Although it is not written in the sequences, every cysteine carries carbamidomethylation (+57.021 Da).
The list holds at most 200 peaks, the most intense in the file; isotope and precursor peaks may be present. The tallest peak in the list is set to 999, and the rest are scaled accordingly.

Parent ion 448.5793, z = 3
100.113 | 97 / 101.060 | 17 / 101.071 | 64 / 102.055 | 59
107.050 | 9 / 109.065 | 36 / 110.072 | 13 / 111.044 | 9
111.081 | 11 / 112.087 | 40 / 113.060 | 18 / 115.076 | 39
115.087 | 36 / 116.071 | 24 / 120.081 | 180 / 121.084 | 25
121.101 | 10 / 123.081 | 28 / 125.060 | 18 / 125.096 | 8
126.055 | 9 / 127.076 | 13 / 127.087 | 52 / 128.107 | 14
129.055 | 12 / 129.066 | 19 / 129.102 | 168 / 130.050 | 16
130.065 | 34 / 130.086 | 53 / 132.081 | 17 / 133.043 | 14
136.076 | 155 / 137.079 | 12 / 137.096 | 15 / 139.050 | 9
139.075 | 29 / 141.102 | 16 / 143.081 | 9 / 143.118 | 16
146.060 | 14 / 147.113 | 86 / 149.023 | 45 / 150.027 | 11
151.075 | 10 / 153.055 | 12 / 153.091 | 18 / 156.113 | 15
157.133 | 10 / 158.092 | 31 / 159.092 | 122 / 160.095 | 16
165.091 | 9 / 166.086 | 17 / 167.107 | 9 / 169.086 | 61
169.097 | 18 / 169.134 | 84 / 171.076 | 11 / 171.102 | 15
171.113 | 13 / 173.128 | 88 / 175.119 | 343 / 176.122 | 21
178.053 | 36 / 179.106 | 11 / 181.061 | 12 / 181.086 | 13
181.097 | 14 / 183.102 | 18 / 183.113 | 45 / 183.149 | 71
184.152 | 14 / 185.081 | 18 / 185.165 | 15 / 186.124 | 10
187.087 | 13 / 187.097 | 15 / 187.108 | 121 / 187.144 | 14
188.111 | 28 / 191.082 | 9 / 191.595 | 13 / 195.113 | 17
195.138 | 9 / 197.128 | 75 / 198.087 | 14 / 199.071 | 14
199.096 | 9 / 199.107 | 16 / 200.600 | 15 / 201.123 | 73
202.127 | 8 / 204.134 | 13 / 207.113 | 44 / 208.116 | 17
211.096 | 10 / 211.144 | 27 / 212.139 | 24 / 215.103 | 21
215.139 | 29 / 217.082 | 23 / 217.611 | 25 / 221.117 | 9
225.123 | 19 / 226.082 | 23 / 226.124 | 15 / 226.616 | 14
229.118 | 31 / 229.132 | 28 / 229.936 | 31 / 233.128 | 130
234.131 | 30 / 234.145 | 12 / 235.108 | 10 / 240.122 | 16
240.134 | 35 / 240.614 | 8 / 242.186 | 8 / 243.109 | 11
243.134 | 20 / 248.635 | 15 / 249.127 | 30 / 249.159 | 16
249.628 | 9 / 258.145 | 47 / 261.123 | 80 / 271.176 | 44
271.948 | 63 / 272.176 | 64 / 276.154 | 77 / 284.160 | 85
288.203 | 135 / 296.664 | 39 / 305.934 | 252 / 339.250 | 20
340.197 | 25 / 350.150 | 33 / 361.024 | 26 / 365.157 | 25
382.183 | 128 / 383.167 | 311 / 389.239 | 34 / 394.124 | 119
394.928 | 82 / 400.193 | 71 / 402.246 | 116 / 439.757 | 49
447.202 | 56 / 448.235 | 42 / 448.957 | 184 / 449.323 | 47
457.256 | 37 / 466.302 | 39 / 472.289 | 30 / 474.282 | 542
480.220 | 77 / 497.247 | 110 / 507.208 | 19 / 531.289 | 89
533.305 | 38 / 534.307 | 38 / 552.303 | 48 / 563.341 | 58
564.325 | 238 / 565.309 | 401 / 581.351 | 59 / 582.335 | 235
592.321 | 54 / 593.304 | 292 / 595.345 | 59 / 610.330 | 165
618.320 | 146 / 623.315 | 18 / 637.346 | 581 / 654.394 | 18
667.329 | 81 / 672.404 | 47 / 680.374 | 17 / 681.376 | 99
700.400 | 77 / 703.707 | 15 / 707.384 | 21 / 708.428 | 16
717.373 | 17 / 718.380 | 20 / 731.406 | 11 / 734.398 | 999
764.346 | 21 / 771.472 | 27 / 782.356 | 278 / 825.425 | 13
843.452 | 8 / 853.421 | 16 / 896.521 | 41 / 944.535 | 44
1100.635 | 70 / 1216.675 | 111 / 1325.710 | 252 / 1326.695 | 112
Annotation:
* 175.119 = y1+ +R
* 288.203 = y2+ +I
* 474.282 = y3+ +W
* 637.346 = y4+ +Y
* 734.398 = y5+ +P
* 944.535 = y7+ +PI
* 1100.635 = y8+ +R
* 400.193 = b3+ +QN(+0.98)R
* 200.600 = b3++
* 497.247 = b4+ +P
* 249.127 = b4++
* 610.330 = b5+ +I
* 707.384 = b6+ +P
* 158.092 = y1-NH3+
* 271.176 = y2-NH3+
* 457.256 = y3-NH3+
* 229.132 = y3-NH3++
* 717.373 = y5-NH3+
* 226.082 = b2-H2O+
* 382.183 = b3-H2O+
* 383.167 = b3-NH3+
* 191.595 = b3-H2O++
* 480.220 = b4-NH3+
* 240.122 = b4-H2O++
* 240.614 = b4-NH3++
* 592.321 = b5-H2O+
* 593.304 = b5-NH3+
* 296.664 = b5-H2O++
* 853.421 = b7-NH3+
* 101.071 = a1+
* 582.335 = a5+
* 183.149 = internal-PI-CO
* 211.144 = internal-PI
* 233.128 = internal-PY-CO
* 261.123 = internal-PY
* 350.150 = internal-YW
* 447.202 = internal-PYW
* 112.087 = Imm-R-NH3
* 136.076 = Imm-Y
* 159.092 = Imm-W
* 137.079 = Imm-Y 13C
* 160.095 = Imm-W 13C
* 176.122 = y1+ 13C
* 184.152 = internal-PI-CO 13C
* 234.131 = internal-PY-CO 13C
* 249.628 = b4++ 13C
Proposed sequence: QN(+0.98)RPIPYWIR
Conf.: 0.80
Competing matches: Q(+0.98)NRPIPYWIR (0.15)
Localization is not certain.
Neutral mass: 1342.716 Da

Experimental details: Source organism: Nicotiana benthamiana. Sample conditions: material: leaf; extract: streptavidin-enriched biotinylated proteins; treatment: biotin labelling; method: Q Exactive HF, top7; pooled peak list. Protease used: trypsin. Fragment m/z values are singly charged equivalents where a charge could be assigned, and as recorded otherwise.